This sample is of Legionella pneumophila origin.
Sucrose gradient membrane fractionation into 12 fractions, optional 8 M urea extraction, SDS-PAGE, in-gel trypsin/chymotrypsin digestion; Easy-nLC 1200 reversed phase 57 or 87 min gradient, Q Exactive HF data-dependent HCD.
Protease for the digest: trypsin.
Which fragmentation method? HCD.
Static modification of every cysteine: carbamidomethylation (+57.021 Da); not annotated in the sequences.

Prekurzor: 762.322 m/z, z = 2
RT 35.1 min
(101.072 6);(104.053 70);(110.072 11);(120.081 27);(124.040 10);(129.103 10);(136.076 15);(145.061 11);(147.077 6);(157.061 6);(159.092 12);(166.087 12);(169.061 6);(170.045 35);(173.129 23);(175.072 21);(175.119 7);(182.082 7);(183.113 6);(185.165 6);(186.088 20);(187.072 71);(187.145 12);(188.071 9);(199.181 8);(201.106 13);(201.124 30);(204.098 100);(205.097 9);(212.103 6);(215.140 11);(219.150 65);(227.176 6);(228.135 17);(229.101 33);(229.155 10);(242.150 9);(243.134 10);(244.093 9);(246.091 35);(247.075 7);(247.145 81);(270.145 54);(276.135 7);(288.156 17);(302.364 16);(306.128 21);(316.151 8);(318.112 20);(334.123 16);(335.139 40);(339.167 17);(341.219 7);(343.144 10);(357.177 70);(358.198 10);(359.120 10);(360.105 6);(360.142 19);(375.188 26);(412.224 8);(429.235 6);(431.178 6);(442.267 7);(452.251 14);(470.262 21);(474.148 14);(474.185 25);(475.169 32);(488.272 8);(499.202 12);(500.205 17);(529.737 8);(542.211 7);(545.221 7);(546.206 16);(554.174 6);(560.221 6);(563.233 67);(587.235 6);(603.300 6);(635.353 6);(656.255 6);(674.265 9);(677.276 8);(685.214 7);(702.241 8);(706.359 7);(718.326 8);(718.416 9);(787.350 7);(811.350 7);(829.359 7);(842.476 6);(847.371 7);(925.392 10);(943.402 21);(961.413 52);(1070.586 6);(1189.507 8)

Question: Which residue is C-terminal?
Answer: Alanine (A)

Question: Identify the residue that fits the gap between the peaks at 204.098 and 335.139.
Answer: Here the gap is 131.041, a match for methionine (M) with its residue mass of 131.040.

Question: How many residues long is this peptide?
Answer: 14 residues in total.

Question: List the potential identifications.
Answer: SSLSIDDENPMMNA
Match confidence: firm, 99%

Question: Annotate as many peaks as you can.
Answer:
ion	m/z
y2+	204.098
y3+	335.139
y5+	563.233
y6+	677.276
b2+	175.072
b3+	288.156
b4+	375.188
b5+	488.272
b6+	603.300
b7+	718.326
b8+	847.371
b9+	961.413
b11+	1189.507
y2-H2O+	186.088
y2-NH3+	187.072
y3-NH3+	318.112
y5-NH3+	546.206
b2-H2O+	157.061
b3-H2O+	270.145
b4-H2O+	357.177
b5-H2O+	470.262
b8-H2O+	829.359
b9-H2O+	943.402
a2+	147.077
internal SL-CO	173.129
internal SL-H2O	183.113
internal PM-CO	201.106
internal SL	201.124
internal NP	212.103
internal PM	229.101
internal EN	244.093
internal MN	246.091
internal SID	316.151
internal NPM	343.144
internal DEN	359.120
internal DDE	360.105
internal PMM	360.142
internal LSID	429.235
internal SIDD	431.178
internal DDEN	474.148
internal NPMM	474.185
imm. M	104.053

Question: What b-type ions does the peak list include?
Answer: b2, b3, b4, b5, b6, b7, b8, b9 and b11.

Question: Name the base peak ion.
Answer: That's y2+ at m/z 204.098, in other words the last 2 residues (NA), charge 1+.

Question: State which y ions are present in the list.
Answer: y2, y3, y5 and y6.